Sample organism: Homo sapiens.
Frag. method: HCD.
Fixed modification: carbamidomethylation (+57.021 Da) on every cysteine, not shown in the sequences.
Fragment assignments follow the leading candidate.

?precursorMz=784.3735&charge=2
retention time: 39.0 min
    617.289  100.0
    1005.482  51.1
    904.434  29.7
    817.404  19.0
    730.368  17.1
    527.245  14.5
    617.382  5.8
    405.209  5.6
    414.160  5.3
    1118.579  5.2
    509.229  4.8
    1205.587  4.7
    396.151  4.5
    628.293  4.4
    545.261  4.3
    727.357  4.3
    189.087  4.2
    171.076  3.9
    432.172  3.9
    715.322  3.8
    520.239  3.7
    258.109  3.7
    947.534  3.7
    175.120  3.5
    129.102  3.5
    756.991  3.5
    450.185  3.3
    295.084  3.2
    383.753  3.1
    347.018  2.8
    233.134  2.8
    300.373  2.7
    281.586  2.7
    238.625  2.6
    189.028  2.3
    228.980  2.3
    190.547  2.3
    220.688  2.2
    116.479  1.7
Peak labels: y1 +R at 175.12, y3 +TE at 405.21, y4 +D at 520.24, y5 +P at 617.29, y6 +I at 730.37, y7 +S at 817.40, y8 +S at 904.43, y9 +T at 1005.48, y10 +I at 1118.58, y11 +S at 1205.59, b2 +ST at 189.09, b5 +SSS at 450.19, b2-H2O at 171.08, b3-H2O at 258.11, b5-H2O at 432.17, b6-H2O at 545.26
Sequence: STSSSITSSIPDTER
Confidence: secure, 99%
Molecular formula: C62H106N18O29
Monoisotopic mass: 1566.7373 Da
Mass error: -3.1 ppm
Bond coverage: 11 of 14
Precursor neutral mass: 1566.732 Da
Residues the ladder does not order: S1-T2, T13-E14